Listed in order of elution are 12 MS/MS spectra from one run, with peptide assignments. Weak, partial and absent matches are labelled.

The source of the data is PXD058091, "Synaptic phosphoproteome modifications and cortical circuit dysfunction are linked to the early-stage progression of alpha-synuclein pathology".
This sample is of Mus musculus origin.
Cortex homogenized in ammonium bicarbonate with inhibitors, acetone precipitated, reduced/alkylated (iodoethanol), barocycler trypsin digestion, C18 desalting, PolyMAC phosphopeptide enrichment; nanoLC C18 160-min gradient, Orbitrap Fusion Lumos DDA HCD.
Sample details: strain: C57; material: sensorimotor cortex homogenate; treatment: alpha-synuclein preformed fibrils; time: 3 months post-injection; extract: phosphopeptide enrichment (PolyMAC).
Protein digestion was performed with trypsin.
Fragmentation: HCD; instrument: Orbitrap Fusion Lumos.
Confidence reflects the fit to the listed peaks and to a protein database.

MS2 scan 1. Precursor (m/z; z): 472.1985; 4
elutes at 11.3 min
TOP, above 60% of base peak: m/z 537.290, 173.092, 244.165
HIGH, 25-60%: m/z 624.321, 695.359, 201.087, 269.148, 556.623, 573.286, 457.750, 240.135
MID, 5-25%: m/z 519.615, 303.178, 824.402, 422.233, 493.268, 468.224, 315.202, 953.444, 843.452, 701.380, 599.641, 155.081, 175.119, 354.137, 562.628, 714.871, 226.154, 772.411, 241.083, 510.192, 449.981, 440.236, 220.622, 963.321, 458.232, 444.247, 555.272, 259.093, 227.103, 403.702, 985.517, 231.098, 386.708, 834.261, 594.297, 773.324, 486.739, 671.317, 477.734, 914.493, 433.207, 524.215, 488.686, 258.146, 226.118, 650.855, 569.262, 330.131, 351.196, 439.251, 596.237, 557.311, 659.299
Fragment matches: 175.119 y1, 303.178 y2, 440.236 y3, 220.622 y3^2+, 537.290 y4, 269.148 y4^2+, 624.321 y5, 695.359 y6, 824.402 y7, 953.444 y8, 524.215 y13^3+, 596.237 y15^3+, 403.702 y7-18^2+, 468.224 y8-18^2+, 330.131 internal-EEA
Proposed sequence: VSEHSS[+79.9663]PEEEASPHQR
Confidence in the match: medium, 75%
Other contenders: VSEHS[+79.9663]SPEEEASPHQR [very low, 15%]; VS[+79.9663]EHSSPEEEASPHQR [very low, 5%]
Same sequence; the site is what is uncertain.
From protein: Protein phosphatase 1 regulatory subunit 1B (Ppp1r1b, Q60829)
Protein's organism: Mus musculus
Measured neutral mass: 1884.765 Da

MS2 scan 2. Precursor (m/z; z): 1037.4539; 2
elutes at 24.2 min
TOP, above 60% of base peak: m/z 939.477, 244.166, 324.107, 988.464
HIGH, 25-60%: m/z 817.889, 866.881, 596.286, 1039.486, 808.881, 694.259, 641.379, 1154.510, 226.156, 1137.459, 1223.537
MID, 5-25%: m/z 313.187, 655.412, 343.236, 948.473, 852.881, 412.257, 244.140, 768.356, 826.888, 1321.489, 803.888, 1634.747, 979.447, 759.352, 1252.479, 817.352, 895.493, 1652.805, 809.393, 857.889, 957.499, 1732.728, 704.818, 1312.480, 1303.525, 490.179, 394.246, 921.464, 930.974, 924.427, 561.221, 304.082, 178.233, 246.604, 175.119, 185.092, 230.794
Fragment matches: 244.166 y2, 343.236 y3, 655.412 y6, 324.107 b2, 694.259 b6, 1137.459 b10, 1252.479 b11, 226.156 y2-18, 1652.805 y16-98, 490.179 b4-18, 561.221 b5-18, 596.286 b6-98, 1039.486 b10-98, 1154.510 b11-98, 1321.489 b12-98, 817.352 b15-98^2+, 1732.728 b16-98, 866.881 b16-98^2+, 988.464 precursor-98^2+, 185.092 internal-PS, 313.187 internal-PSK, 412.257 internal-PSKV
Proposed sequence: RS[+79.9663]PSADQSLDDS[+79.9663]PSKVPK
Confidence in the match: fairly high, 90%
Other contenders: n/a
From protein: Potassium voltage-gated channel subfamily KQT member 2 (Kcnq2, Q9Z351)
Protein's organism: Mus musculus
Measured neutral mass: 2072.893 Da

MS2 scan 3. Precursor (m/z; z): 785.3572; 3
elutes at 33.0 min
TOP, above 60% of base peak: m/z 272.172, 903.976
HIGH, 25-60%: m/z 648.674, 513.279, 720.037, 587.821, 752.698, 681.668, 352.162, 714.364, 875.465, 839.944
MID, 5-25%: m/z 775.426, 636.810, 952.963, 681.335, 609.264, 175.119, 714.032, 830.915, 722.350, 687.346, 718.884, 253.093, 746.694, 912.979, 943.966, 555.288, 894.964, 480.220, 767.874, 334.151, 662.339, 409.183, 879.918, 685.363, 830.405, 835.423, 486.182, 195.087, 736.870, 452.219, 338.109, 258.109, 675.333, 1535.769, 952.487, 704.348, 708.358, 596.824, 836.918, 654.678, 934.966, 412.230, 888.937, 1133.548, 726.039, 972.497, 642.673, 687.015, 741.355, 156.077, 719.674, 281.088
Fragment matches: 175.119 y1, 272.172 y2, 352.162 b3, 409.183 b4, 480.220 b5, 609.264 b6, 722.350 b7, 412.230 y4-98, 685.363 y7-98, 513.279 y10-98^2+, 767.874 y14-98^2+, 888.937 y16-98^2+, 952.963 y18-98^2+, 334.151 b3-18, 752.698 precursor-98^3+, 258.109 internal-GAE, 338.109 internal-VAS[+79.9663]
Proposed sequence: VDHGAEIITQS[+79.9663]PSRSSVAS[+79.9663]PR
Confidence in the match: medium, 75%
Other contenders: VDHGAEIIT[+79.9663]QSPSRSSVAS[+79.9663]PR [very low, 10%]
Same sequence; the site is what is uncertain.
From protein: Microtubule-associated protein 2 (Map2, P20357)
Protein's organism: Mus musculus
Measured neutral mass: 2353.050 Da

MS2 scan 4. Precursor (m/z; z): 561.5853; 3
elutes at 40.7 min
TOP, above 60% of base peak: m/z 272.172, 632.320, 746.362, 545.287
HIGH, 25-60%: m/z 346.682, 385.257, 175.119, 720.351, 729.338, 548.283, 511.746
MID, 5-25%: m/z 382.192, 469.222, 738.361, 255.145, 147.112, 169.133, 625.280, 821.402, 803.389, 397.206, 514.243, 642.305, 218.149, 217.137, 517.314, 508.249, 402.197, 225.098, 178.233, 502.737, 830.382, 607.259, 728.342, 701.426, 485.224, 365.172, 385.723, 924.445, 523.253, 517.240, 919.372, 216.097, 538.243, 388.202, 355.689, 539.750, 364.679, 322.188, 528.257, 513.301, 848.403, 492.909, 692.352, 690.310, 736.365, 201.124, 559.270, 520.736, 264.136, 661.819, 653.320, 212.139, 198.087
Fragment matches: 175.119 y1, 272.172 y2, 385.257 y3, 545.287 y4, 632.320 y5, 746.362 y6, 382.192 b3, 469.222 b4, 255.145 y2-17, 528.257 y4-17, 729.338 y6-17, 364.679 y6-18^2+, 365.172 y6-17^2+, 830.382 y7-17, 538.243 b5-18, 625.280 b6-98, 738.361 b7-98, 919.372 b8-18, 217.137 a2, 198.087 internal-TN-18, 216.097 internal-TN, 225.098 internal-HS
Proposed sequence: LMHSSS[+79.9663]LTNSC[+57.0215]IPR
Confidence in the match: low, 55%
Other contenders: LMHSS[+79.9663]SLTNSC[+57.0215]IPR [low, 40%]; LMHS[+79.9663]SSLTNSC[+57.0215]IPR [very low, 5%]
Same sequence; the site is what is uncertain.
From protein: 3',5'-cyclic-AMP phosphodiesterase 4D (Pde4d, Q01063)
Protein's organism: Mus musculus
Measured neutral mass: 1681.734 Da

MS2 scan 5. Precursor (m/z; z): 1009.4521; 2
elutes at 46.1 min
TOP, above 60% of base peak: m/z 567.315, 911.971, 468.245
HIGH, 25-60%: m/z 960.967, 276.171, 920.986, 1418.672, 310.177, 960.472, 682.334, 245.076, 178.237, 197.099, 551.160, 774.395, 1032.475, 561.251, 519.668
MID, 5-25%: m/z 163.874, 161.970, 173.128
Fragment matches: 310.177 y2, 468.245 y4, 567.315 y5, 682.334 y6, 276.171 b2, 960.472 precursor-98^2+, 960.967 precursor-98^2+ iso1
Proposed sequence: FKKS[+79.9663]QS[+79.9663]IDEIDVGTYK
Confidence in the match: fairly high, 90%
Other contenders: n/a
From protein: Leucine-rich repeat-containing protein 7 (Lrrc7, Q80TE7)
Protein's organism: Mus musculus
Measured neutral mass: 2016.890 Da

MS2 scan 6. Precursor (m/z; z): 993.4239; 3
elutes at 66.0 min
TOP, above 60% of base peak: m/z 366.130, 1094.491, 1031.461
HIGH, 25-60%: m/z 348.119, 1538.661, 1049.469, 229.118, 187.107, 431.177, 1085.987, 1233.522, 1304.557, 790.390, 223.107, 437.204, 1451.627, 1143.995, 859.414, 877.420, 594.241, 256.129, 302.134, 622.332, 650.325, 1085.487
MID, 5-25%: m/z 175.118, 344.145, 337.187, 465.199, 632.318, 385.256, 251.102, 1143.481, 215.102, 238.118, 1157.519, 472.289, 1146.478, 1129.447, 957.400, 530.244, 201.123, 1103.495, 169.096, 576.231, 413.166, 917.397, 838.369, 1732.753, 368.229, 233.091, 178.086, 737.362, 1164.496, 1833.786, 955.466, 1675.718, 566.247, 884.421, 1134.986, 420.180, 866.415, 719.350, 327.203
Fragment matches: 175.118 y1, 385.256 y3, 472.289 y4, 632.318 y5, 790.390 y7, 1129.447 y10, 1143.481 y22^2+, 251.102 b2, 366.130 b3, 465.199 b4, 594.241 b5, 368.229 y3-17, 859.414 y8-98, 1031.461 y10-98, 1146.478 y11-98, 1233.522 y12-98, 1304.557 y13-98, 1451.627 y14-98, 1538.661 y15-98, 1675.718 y16-98, 838.369 y16-98^2+, 1732.753 y17-98, 1833.786 y18-98, 917.397 y18-98^2+, 1094.491 y22-98^2+, 233.091 b2-18, 348.119 b3-18, 576.231 b5-18, 223.107 a2, 437.204 a4, 566.247 a5, 169.096 internal-PA, 187.107 internal-SV, 201.123 internal-VT, 215.102 internal-DV, 229.118 internal-VE, 238.118 internal-PAS-18, 256.129 internal-PAS, 302.134 internal-SDV, 344.145 internal-DVE, 431.177 internal-SDVE
Proposed sequence: YSDVEVPASVTGHSFASDGDS[+79.9663]GTC[+57.0215]SPLR
Confidence in the match: medium, 70%
Other contenders: YSDVEVPASVTGHSFAS[+79.9663]DGDSGTC[+57.0215]SPLR [very low, 30%]
Same sequence; the site is what is uncertain.
From protein: Alpha-adducin (Add1, Q9QYC0)
Protein's organism: Mus musculus
Measured neutral mass: 2977.250 Da

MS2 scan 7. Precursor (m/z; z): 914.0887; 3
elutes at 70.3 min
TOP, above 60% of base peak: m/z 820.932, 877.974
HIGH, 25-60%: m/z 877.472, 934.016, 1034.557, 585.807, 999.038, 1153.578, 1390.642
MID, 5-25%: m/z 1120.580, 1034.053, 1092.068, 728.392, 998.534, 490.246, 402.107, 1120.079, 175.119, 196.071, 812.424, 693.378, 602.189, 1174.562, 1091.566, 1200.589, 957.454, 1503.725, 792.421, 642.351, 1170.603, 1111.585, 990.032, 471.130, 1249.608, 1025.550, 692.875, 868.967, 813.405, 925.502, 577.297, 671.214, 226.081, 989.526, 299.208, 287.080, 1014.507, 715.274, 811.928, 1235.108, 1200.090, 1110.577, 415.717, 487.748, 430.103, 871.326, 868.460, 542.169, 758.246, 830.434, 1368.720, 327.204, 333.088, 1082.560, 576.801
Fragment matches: 175.119 y1, 490.246 y4, 830.434 y7, 415.717 y7^2+, 487.748 y9^2+, 1170.603 y11, 585.807 y11^2+, 642.351 y12^2+, 692.875 y13^2+, 728.392 y14^2+, 792.421 y15^2+, 820.932 y16^2+, 877.472 y17^2+, 934.016 y18^2+, 998.534 y19^2+, 1034.053 y20^2+, 1091.566 y21^2+, 1120.079 y22^2+, 1200.090 y23^2+, 812.424 y7-18, 813.405 y7-17, 957.454 y9-17, 1153.578 y11-17, 576.801 y11-18^2+, 577.297 y11-17^2+, 811.928 y16-18^2+, 868.460 y17-18^2+, 868.967 y17-17^2+, 925.502 y18-17^2+, 989.526 y19-18^2+, 990.032 y19-17^2+, 1025.550 y20-17^2+, 1082.560 y21-18^2+, 1111.585 y22-17^2+, 1235.108 y24-17^2+, 333.088 internal-C[+57.0215]GD, 693.378 y13^2+ iso1, 877.974 y17^2+ iso1, 999.038 y19^2+ iso1, 1034.557 y20^2+ iso1, 1092.068 y21^2+ iso1, 1120.580 y22^2+ iso1, 1200.589 y23^2+ iso1
Proposed sequence: SS[+79.9663]SC[+57.0215]GDAELLGQATLPVGSPSRPMSR
Confidence in the match: low, 40%
Other contenders: SSS[+79.9663]C[+57.0215]GDAELLGQATLPVGSPSRPMSR [very low, 30%]; S[+79.9663]SSC[+57.0215]GDAELLGQATLPVGSPSRPMSR [very low, 25%]
Same sequence; the site is what is uncertain.
From protein: Phospholipid transfer protein C2CD2L (C2cd2l, Q80X80)
Protein's organism: Mus musculus
Measured neutral mass: 2739.244 Da

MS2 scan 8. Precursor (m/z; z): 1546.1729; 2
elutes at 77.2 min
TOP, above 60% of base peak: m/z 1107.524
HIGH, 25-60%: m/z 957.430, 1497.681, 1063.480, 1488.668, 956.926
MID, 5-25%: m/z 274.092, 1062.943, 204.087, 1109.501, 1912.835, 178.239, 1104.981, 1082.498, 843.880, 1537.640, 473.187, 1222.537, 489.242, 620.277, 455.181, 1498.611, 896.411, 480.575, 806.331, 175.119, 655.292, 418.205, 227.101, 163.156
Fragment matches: 175.119 y1, 418.205 y3, 489.242 y4, 620.277 y5, 1107.524 y9, 1222.537 y10, 1488.668 y12, 843.880 y14^2+, 1912.835 y16, 956.926 y16^2+, 473.187 b4, 1104.981 y19-17^2+, 455.181 b4-18, 655.292 b6-98, 1537.640 precursor-17^2+, 227.101 internal-PE, 957.430 y16^2+ iso1
Proposed sequence: ELDDIS[+79.9663]LTPDPEPTHEDPNYLMANER
Confidence in the match: low, 55%
Other contenders: ELDDISLT[+79.9663]PDPEPTHEDPNYLMANER [very low, 35%]
Same sequence; the site is what is uncertain.
Measured neutral mass: 3090.331 Da

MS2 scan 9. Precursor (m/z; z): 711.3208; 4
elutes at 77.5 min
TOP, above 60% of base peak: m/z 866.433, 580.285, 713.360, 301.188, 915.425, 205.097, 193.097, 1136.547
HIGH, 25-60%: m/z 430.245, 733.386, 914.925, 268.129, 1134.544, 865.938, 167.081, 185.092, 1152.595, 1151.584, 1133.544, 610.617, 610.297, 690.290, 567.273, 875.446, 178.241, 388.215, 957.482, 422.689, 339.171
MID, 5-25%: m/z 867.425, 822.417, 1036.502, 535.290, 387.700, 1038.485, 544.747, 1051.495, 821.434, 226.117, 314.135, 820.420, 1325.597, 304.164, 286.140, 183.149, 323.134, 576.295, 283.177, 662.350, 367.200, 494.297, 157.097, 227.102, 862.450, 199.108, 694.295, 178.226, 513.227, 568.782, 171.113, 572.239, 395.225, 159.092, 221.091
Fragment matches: 301.188 y3, 388.215 y4, 535.290 y5, 733.386 y7, 367.200 y7^2+, 820.420 y8, 1036.502 y10, 1133.544 y11, 567.273 y11^2+, 221.091 b2, 283.177 y3-18, 193.097 a2, 1134.544 y11 iso1
Proposed sequence: GYSY[+79.9663]FTGSSPPLSPSTPSESPTFSPGK
Confidence in the match: very low, 25%
Other contenders: GYSYFTGSS[+79.9663]PPLSPSTPSESPTFSPGK [very low, 20%]; GYSYFTGSSPPLS[+79.9663]PSTPSESPTFSPGK [very low, 15%]; GYS[+79.9663]YFTGSSPPLSPSTPSESPTFSPGK [very low, 10%]
Same sequence; the site is what is uncertain.
Measured neutral mass: 2841.254 Da

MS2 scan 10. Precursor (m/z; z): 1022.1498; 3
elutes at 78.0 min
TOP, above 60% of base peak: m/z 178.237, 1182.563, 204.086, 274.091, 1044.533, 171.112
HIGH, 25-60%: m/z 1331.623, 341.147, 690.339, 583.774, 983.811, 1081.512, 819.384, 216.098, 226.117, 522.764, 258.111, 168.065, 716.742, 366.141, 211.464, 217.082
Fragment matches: 690.339 y6, 819.384 y7, 1044.533 y9, 522.764 y9^2+, 171.112 b2
Proposed sequence: VAEQTFIKDDYLETLSS[+79.9663]PKEC[+57.0215]GLGQR
Confidence in the match: very low, 35%
Other contenders: VAEQTFIKDDYLETLS[+79.9663]SPKEC[+57.0215]GLGQR [very low, 10%]; VAEQTFIKDDYLET[+79.9663]LSSPKEC[+57.0215]GLGQR [very low, 5%]
Same sequence; the site is what is uncertain.
Measured neutral mass: 3063.428 Da

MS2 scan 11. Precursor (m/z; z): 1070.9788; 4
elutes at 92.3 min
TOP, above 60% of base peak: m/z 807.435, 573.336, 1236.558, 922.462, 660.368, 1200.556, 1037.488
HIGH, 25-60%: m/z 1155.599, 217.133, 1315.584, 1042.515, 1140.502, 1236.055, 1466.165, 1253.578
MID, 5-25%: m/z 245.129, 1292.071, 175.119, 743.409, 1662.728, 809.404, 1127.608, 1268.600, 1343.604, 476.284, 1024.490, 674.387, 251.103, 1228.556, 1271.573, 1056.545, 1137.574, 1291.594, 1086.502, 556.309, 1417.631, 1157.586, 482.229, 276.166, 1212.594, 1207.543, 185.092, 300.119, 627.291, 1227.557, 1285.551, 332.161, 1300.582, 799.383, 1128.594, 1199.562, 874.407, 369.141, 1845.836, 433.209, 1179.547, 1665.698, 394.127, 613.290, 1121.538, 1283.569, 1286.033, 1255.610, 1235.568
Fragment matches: 175.119 y1, 276.166 y2, 476.284 y4, 573.336 y5, 660.368 y6, 807.435 y7, 922.462 y8, 1037.488 y9, 1200.556 y10, 1315.584 y11, 1662.728 y14, 674.387 b6, 1140.502 b10, 1253.578 b11, 627.291 b11^2+, 556.309 y5-17, 1207.543 y22-98^2+, 1236.055 y23-98^2+, 1343.604 y25-98^2+, 743.409 b7-98, 1042.515 b10-98, 1155.599 b11-98, 1235.568 b11-18, 1236.558 b11-17, 185.092 internal-PS, 217.133 internal-PF-28, 245.129 internal-PF, 251.103 internal-SY, 300.119 internal-PSD, 332.161 internal-PFS, 394.127 internal-DYD
Proposed sequence: VKEFGIS[+79.9663]PSDIPFSQGGGSRPDLS[+79.9663]PSYDYDDFSPSITR
Confidence in the match: medium, 70%
Other contenders: VKEFGIS[+79.9663]PSDIPFSQGGGS[+79.9663]RPDLSPSYDYDDFSPSITR [very low, 15%]
Same sequence; the site is what is uncertain.
From protein: Isoform 1 of Kinesin-like protein KIF2A (Kif2a, P28740-1)
Protein's organism: Mus musculus
Measured neutral mass: 4279.886 Da

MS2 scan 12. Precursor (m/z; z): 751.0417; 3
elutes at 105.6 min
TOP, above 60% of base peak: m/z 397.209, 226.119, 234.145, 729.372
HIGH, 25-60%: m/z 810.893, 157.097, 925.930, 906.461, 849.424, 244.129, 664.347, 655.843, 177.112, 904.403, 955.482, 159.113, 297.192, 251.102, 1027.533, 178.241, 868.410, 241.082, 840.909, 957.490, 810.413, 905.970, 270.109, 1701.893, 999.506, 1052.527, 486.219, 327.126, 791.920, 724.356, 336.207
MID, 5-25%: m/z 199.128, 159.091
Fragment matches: 234.145 y2, 397.209 y3, 957.490 y8, 840.909 y14^2+, 157.097 b2, 244.129 b3, 791.920 y14-98^2+, 849.424 y15-98^2+, 905.970 y16-98^2+, 1027.533 y19-98^2+, 226.119 b3-18
Proposed sequence: VGSVLDSRVS[+79.9663]VDSNLFVYSK
Confidence in the match: low, 60%
Other contenders: VGSVLDS[+79.9663]RVSVDSNLFVYSK [very low, 25%]
Same sequence; the site is what is uncertain.
From protein: DmX-like protein 2 (Dmxl2, Q8BPN8)
Protein's organism: Mus musculus
Measured neutral mass: 2250.103 Da